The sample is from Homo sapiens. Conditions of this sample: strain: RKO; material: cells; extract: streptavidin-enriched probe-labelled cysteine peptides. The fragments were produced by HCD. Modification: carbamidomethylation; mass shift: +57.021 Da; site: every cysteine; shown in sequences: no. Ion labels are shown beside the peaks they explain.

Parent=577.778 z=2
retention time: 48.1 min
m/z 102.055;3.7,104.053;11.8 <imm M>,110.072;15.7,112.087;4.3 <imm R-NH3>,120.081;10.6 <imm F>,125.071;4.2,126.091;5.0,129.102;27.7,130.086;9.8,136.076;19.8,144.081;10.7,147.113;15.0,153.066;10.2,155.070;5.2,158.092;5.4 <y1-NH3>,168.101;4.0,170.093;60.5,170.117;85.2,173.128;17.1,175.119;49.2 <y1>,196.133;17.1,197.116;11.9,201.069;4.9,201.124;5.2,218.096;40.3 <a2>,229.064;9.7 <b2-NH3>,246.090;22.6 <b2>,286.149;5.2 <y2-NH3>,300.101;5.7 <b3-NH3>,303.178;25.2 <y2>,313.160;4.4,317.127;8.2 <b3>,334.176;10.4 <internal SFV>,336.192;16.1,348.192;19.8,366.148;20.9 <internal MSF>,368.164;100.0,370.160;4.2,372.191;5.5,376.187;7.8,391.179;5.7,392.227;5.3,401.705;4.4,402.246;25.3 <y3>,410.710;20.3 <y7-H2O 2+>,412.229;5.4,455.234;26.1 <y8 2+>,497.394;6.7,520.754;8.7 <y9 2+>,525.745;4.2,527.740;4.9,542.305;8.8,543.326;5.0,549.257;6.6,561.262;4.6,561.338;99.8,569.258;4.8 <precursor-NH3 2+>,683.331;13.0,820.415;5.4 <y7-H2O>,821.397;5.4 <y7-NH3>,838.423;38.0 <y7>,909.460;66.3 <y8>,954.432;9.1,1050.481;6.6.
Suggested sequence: NMAAMSFVQR
Chance of being right: 99%
Mods: none
Theoretical neutral mass: 1153.5372 Da
Explained intensity: 39%
Bond coverage: 6 of 9
Neutral mass: 1153.541 Da
Order taken from the database: A4-F7